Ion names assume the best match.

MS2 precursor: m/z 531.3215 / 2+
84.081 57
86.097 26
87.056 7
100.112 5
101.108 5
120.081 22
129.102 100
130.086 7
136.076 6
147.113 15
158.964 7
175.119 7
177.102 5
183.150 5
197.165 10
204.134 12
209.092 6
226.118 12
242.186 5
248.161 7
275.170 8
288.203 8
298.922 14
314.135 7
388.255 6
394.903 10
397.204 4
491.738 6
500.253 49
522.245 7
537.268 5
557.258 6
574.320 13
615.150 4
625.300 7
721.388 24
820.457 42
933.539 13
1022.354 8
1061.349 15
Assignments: 147.113 [y1+], 204.134 [y2+], 275.170 [y3+], 388.255 [y4+], 574.320 [y6+], 721.388 [y7+], 820.457 [y8+], 933.539 [y9+], 242.186 [b2+], 129.102 [y1-H2O+], 130.086 [y1-NH3+], 101.108 [a1+], 84.081 [imm(K-NH3)], 86.097 [imm(L/I)], 120.081 [imm(F)]
Best hit: KIVFGELAGK
Reliability: near certain, 99%
Mods: none; Calculated monoisotopic mass: 1060.6281 Da; Explained intensity: 61%; Bonds covered: 8 of 9; Protein's organism: Nitrososphaera viennensis

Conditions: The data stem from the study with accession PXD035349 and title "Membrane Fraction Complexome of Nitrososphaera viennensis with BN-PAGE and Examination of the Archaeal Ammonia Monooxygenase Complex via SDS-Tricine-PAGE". Origin (species): Nitrososphaera viennensis EN76. The sample: strain: EN76; material: membrane fraction; medium: freshwater medium with ammonium chloride and pyruvate; setting: continuous bioreactor culture; extract: n-dodecyl-beta-D-maltoside solubilised membrane proteins, gel bands. Protein digestion was performed with trypsin. Acquisition was done on Q Exactive HF. Fragments with a clear isotope pattern were recalculated as singly charged ions.